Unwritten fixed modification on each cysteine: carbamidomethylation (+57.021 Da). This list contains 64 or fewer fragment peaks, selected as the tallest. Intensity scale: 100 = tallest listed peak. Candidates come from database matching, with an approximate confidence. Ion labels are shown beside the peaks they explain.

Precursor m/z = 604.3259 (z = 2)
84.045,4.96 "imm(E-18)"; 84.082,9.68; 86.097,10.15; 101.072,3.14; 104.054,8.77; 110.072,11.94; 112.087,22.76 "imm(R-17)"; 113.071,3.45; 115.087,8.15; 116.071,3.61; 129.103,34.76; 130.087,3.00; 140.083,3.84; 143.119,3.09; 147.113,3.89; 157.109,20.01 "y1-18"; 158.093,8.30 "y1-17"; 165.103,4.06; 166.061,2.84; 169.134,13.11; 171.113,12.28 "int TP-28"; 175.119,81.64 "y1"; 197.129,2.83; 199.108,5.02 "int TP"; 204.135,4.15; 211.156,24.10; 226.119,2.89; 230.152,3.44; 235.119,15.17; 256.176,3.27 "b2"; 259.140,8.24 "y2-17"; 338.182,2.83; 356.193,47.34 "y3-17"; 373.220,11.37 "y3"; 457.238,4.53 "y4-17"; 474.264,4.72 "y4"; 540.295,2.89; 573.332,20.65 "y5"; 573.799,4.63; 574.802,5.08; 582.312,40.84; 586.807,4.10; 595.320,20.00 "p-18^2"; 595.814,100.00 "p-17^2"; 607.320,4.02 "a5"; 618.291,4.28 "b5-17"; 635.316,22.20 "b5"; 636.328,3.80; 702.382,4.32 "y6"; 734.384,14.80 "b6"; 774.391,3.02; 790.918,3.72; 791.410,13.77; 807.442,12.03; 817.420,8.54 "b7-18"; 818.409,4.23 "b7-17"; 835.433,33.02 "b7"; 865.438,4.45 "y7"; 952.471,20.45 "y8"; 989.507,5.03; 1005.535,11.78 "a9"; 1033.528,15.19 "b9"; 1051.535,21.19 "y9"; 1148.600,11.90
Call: RVSYEVTPTR (high)
PTMs: none
Cleavages seen: 8 of 9
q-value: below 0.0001
Source protein: DNA-directed RNA polymerase subunit alpha (rpoA, A1B052)
Measured neutral mass: 1206.637 Da
Stretches of unproven order: P8-T9

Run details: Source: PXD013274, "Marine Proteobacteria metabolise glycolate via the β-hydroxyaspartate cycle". The sample under study is from Paracoccus denitrificans PD1222. Experimental condition: strain: PD1222; material: cells; time: mid-exponential phase; extract: SDS lysate, tryptic peptides (SP3). Proteolysis: trypsin. MS used: Q Exactive.